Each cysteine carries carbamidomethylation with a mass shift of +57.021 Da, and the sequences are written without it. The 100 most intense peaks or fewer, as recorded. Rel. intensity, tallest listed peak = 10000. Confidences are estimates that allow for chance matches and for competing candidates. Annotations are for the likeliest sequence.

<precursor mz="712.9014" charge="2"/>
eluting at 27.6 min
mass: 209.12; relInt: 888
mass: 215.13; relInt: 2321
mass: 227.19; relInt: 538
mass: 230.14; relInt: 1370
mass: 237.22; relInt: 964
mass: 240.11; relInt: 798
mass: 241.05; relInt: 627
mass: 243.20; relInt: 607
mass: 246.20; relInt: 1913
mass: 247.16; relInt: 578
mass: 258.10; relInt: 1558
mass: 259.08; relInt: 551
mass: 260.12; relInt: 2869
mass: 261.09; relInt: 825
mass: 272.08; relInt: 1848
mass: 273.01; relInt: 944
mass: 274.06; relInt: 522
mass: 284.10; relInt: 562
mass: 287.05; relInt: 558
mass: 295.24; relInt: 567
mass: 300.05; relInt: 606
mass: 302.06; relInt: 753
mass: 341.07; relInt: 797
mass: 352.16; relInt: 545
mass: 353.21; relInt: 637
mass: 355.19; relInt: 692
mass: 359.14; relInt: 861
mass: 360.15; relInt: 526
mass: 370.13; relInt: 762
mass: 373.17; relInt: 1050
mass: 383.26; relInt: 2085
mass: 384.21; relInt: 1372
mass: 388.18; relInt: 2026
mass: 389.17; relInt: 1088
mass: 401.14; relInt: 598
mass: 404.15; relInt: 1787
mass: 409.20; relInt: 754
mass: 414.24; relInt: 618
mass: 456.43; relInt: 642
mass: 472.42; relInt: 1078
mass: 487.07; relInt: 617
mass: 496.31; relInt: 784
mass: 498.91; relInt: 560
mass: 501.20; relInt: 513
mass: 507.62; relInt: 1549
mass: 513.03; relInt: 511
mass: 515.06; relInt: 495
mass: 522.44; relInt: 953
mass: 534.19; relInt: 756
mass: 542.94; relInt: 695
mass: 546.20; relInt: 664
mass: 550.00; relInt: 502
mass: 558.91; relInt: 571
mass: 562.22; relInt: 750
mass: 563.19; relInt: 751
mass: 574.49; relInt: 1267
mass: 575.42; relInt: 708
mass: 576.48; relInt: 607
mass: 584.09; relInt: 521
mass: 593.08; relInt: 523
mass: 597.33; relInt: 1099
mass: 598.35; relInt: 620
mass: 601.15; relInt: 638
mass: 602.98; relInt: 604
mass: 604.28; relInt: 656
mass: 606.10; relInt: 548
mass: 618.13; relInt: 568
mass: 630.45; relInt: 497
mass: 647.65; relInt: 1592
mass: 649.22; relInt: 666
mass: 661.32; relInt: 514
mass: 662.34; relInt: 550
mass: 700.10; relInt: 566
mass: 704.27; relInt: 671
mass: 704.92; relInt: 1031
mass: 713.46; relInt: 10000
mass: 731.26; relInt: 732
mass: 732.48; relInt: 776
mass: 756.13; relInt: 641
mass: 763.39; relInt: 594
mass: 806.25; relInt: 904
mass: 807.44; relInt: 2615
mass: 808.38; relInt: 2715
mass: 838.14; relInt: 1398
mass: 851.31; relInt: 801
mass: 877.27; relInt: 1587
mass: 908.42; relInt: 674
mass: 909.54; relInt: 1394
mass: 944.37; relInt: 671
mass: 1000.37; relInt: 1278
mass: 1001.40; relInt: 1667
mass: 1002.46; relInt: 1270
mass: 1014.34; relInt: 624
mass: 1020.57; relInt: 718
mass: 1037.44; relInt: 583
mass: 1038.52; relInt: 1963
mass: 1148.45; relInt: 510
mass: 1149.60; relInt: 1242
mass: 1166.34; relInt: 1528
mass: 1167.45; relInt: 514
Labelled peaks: y2 +VK at 246.20, y3 +H at 383.26, y4 +L at 496.31, y5 +T at 597.33, y7 +PI at 807.44, y7++ at 404.15, y8 +T at 908.42, y9 +E at 1037.44, y11++ +KQ at 647.65, b2 +MK at 260.12, b3 +Q at 388.18, y9-NH3 at 1020.57, b3-H2O at 370.13
Likeliest peptide: MKQETPITLHVK 0.99
Molecular formula: C63H109N17O18S; Theoretical neutral mass: 1423.7857 Da; Share of listed intensity explained: 19%; Protein: Uncharacterized beta-barrel protein YwiB (ywiB, O07624); Position in protein: 1-12; Order not fixed by the main ion series: P6-I7, V11-K12

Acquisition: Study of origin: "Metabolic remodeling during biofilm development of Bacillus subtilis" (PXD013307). Species of origin: Bacillus subtilis subsp. subtilis NCIB 3610 = ATCC 6051 = DSM 10. Digestion enzyme: trypsin. Fragmentation mode: HCD. The fragment scans are low resolution (about ±0.5 m/z).